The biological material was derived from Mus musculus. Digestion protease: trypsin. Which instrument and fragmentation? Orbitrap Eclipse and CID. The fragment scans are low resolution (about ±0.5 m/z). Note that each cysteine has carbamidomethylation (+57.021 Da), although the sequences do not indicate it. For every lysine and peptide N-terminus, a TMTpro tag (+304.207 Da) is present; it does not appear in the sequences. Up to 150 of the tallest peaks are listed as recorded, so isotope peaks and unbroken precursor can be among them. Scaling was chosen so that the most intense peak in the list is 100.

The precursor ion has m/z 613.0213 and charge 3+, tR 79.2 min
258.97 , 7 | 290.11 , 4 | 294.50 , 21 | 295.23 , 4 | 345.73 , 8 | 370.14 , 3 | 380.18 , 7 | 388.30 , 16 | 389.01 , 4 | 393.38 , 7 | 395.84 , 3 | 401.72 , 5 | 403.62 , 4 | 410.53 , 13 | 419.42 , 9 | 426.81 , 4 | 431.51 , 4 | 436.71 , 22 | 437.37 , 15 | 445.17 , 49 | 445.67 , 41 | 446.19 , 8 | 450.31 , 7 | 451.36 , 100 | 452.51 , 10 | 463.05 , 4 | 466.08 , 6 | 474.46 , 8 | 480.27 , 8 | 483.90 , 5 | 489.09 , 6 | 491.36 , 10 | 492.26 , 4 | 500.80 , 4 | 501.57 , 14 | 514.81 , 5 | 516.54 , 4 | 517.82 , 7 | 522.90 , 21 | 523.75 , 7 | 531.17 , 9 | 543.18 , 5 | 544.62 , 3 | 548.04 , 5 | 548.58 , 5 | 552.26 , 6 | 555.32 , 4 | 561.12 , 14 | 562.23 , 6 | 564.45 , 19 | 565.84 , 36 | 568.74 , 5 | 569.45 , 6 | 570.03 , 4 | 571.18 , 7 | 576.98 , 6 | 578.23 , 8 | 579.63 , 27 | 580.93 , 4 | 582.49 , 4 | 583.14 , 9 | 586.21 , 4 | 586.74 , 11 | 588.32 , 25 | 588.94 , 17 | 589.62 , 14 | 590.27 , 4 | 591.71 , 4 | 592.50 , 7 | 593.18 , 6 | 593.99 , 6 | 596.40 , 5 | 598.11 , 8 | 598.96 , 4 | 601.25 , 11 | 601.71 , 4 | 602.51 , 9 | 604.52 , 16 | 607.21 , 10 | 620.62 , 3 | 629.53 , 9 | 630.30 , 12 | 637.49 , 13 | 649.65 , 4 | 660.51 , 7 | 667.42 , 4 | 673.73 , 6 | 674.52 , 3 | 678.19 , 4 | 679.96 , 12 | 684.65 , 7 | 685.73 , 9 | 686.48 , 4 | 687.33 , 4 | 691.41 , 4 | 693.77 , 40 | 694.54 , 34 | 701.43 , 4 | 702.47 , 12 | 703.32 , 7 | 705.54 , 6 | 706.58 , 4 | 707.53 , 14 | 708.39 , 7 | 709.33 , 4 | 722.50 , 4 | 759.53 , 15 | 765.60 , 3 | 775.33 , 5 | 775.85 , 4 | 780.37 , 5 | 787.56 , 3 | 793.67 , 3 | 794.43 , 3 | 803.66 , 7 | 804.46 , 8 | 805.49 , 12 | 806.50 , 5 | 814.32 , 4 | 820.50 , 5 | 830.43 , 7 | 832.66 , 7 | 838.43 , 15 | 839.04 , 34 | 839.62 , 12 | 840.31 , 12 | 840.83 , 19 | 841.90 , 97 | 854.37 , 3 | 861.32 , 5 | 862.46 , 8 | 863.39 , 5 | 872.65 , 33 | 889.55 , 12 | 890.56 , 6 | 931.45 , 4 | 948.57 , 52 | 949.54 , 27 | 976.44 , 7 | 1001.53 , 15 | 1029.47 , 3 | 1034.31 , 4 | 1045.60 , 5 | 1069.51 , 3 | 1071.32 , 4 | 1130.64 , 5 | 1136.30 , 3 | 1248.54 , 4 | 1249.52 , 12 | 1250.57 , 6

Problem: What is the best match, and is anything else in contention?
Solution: CLELQPNNLK [99%]

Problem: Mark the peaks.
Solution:
y1: 451.36
b5: 948.57
y5++: 445.17
b9++: 693.77
y7++: 565.84
b5 M+1: 949.54
y2: 564.45
a1: 437.37
b3: 707.53
b8++: 637.49
y5: 889.55
y8++: 630.30
precursor-H2O+++: 607.21
y1 M+1: 452.51
b3 M+1: 708.39
y5 M+1: 890.56
y7: 1130.64
b4: 820.50
b6: 1045.60